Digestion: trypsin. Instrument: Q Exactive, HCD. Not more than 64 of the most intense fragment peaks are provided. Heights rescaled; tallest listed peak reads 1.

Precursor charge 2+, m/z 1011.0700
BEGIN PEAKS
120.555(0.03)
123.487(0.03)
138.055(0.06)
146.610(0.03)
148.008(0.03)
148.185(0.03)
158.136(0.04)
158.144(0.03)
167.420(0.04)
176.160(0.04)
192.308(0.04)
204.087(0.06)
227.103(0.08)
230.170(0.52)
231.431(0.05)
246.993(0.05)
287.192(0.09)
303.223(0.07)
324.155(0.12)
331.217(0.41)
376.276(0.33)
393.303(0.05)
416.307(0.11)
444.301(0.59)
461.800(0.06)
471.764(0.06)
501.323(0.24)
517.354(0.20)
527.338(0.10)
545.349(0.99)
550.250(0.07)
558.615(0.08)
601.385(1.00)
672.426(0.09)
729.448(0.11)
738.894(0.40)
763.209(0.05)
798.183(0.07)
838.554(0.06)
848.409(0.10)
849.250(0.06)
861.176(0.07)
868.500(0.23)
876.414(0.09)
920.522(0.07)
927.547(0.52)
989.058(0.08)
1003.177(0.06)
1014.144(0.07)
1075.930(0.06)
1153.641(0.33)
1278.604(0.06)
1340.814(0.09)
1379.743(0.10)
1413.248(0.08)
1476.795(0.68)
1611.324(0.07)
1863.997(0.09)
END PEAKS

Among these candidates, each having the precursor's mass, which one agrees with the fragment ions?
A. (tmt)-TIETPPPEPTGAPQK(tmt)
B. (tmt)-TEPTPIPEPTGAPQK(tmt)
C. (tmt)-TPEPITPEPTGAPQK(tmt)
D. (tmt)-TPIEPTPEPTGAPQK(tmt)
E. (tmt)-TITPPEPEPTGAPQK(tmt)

E, that is, (tmt)-TITPPEPEPTGAPQK(tmt).

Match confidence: almost certain
Peak labels:
227.103 → int PE
230.170 → cleaved tag
303.223 → a1+
324.155 → int PPE
331.217 → b1+
376.276 → y1+
416.307 → a2+
444.301 → b2+
517.354 → a3+
527.338 → b3-H2O+
545.349 → b3+
550.250 → int PPEPE
601.385 → y3+
672.426 → y4+
729.448 → y5+
738.894 → y12++
868.500 → b6+
927.547 → y7+
1153.641 → y9+
1379.743 → y11+
1476.795 → y12+